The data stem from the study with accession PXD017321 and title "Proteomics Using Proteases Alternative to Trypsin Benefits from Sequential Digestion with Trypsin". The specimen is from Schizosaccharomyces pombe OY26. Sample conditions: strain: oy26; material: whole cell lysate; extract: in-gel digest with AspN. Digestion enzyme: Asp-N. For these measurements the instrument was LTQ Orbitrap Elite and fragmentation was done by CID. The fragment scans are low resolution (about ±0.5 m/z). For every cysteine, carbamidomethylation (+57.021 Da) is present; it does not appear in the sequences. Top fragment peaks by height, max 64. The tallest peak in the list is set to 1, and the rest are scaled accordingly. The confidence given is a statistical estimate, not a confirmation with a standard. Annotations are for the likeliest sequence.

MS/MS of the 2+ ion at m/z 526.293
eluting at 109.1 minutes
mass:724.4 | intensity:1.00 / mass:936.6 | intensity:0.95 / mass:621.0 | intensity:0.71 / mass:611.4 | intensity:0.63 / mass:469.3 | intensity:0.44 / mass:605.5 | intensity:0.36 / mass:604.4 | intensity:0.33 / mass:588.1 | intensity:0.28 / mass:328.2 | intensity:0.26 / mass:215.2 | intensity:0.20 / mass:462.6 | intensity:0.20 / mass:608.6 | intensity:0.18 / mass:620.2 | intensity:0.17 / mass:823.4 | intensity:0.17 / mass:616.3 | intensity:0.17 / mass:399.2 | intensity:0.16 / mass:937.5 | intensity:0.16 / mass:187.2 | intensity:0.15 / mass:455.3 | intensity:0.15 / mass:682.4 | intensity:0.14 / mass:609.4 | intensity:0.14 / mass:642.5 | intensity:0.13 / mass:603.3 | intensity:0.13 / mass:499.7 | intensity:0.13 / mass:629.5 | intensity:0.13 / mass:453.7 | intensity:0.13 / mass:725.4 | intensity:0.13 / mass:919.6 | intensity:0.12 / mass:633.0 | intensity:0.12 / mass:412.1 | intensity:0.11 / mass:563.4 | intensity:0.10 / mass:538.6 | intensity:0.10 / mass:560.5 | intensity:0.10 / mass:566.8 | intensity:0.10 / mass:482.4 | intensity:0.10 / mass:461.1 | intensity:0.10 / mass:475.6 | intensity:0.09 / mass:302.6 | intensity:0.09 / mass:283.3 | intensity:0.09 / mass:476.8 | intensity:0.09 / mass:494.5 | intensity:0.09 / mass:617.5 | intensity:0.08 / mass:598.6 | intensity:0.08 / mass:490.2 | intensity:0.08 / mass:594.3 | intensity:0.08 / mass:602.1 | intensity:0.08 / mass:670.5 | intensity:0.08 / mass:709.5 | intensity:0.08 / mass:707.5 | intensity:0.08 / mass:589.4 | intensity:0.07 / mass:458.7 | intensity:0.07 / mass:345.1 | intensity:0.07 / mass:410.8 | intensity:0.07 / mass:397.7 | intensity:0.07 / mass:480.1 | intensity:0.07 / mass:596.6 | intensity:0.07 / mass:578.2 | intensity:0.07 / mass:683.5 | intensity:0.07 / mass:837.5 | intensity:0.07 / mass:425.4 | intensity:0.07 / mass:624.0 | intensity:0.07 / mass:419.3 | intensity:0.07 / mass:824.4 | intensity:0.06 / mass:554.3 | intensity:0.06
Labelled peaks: 215.2: b2, 328.2: b3, 425.4: b4, 707.5: y7-NH3, 709.5: b7, 724.4: y7, 725.4: y7 iso1, 823.4: b8, 824.4: b8 iso1, 837.5: y8, 919.6: y9-NH3 or b9-NH3, 936.6: y9, 937.5: y9 iso1
Call: DVIPINGNIP
Match confidence: 85%
Other candidates: VDIPINGNIP (10%)
Modified residues: none
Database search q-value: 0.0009
Stretches of unproven order: I5-G7, I9-P10